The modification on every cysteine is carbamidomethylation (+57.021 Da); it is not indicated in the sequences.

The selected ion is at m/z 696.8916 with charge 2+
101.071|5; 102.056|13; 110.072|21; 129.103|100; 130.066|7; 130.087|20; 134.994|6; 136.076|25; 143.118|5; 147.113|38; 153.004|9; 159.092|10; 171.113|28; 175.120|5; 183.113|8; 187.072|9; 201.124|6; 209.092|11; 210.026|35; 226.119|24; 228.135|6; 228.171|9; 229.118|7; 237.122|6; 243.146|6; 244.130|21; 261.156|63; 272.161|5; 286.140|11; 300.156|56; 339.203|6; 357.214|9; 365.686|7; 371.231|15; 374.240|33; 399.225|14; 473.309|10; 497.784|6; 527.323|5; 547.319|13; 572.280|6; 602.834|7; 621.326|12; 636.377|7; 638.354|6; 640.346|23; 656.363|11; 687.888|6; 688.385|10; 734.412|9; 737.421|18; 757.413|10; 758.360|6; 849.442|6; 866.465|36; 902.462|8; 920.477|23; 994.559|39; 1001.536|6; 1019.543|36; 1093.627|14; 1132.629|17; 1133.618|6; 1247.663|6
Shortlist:
1. LGEVKETYVLNK	0.99
Mods: none | Elemental formula: C63H105N15O20 | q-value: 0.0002 | Protein match: Osmiophilic body protein G377 (PF3D7_1250100, Q8I4T3) | Protein positions: 2002-2013
Ion assignments: 102.056 [imm E], 129.103 [y1-H2O], 130.087 [y1-NH3], 136.076 [imm Y], 143.118 [a2], 147.113 [y1], 171.113 [b2], 187.072 [internal GE], 201.124 [internal EV-CO], 228.135 [internal LN], 228.171 [internal VK], 229.118 [internal EV], 243.146 [y2-H2O], 244.130 [y2-NH3], 261.156 [y2], 272.161 [a3], 286.140 [internal GEV], 300.156 [b3], 357.214 [y3-NH3], 371.231 [a4], 374.240 [y3], 399.225 [b4], 473.309 [y4], 497.784 [y8²⁺], 527.323 [b5], 547.319 [y9²⁺], 602.834 [y10-H2O²⁺], 636.377 [y5], 638.354 [b6-H2O], 640.346 [y11²⁺], 656.363 [b6], 687.888 [p-H2O²⁺], 688.385 [p-NH3²⁺], 737.421 [y6], 757.413 [b7], 849.442 [y7-NH3], 866.465 [y7], 902.462 [b8-H2O], 920.477 [b8], 994.559 [y8], 1001.536 [b9-H2O], 1019.543 [b9], 1093.627 [y9], 1132.629 [b10]

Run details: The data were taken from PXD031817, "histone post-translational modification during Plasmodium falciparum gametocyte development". Sample from Plasmodium falciparum 3D7. Saponin-released gametocytes lysed in Triton buffer; histones acid-extracted (0.25 M HCl), TCA-precipitated, separated by SDS-PAGE, three gel slices digested with trypsin, chymotrypsin or elastase; NanoAcquity nanoLC coupled to Q Exactive Plus Orbitrap MS/MS. Recorded for this sample: strain: 3D7; material: gametocytes; extract: acid-extracted histones, in-gel digest. Protease used: trypsin. MS instrument: Q Exactive Plus.